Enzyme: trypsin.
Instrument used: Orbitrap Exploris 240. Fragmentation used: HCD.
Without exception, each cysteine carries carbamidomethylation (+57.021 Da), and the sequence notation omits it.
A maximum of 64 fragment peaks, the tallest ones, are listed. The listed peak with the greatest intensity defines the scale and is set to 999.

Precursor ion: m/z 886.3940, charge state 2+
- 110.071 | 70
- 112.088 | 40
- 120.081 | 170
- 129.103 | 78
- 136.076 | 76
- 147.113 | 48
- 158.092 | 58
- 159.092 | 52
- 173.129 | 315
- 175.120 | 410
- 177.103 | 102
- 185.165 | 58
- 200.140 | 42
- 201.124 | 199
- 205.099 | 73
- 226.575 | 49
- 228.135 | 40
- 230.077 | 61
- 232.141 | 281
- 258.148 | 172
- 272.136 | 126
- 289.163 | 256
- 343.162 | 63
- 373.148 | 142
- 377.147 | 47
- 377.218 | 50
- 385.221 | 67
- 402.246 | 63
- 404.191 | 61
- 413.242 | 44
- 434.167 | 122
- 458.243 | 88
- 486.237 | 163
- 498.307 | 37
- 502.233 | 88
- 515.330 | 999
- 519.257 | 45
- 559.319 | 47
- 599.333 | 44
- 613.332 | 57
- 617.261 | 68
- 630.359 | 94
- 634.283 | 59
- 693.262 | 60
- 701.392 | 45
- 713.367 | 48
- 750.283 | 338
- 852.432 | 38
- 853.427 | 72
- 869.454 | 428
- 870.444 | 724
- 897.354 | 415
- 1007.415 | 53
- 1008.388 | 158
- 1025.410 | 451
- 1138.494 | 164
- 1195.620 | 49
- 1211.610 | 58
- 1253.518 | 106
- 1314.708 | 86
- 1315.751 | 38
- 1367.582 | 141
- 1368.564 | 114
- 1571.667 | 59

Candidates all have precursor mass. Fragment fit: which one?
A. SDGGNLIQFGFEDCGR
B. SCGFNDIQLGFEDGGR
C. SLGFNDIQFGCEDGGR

Option C, SLGFNDIQFGCEDGGR. The counts of b and y ions that match are 2 for A, 5 for B and 16 for C.

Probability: 99%
Ions assigned:
| m/z | ion |
|---|---|
| 112.088 | immonium R-NH3 |
| 120.081 | immonium F |
| 158.092 | y1-NH3 |
| 173.129 | a2 |
| 175.120 | y1 |
| 177.103 | internal GF-CO |
| 201.124 | b2 |
| 205.099 | internal GF |
| 230.077 | internal ND |
| 232.141 | y2 |
| 258.148 | b3 |
| 272.136 | y3-NH3 |
| 289.163 | y3 |
| 343.162 | internal NDI |
| 377.147 | internal FND |
| 404.191 | y4 |
| 434.167 | internal GFND |
| 502.233 | b5-NH3 |
| 519.257 | b5 |
| 617.261 | b6-NH3 |
| 634.283 | b6 |
| 693.262 | y6 |
| 750.283 | y7 |
| 897.354 | y8 |
| 1007.415 | y9-H2O |
| 1008.388 | y9-NH3 |
| 1025.410 | y9 |
| 1138.494 | y10 |
| 1253.518 | y11 |
| 1367.582 | y12 |
| 1571.667 | y14 |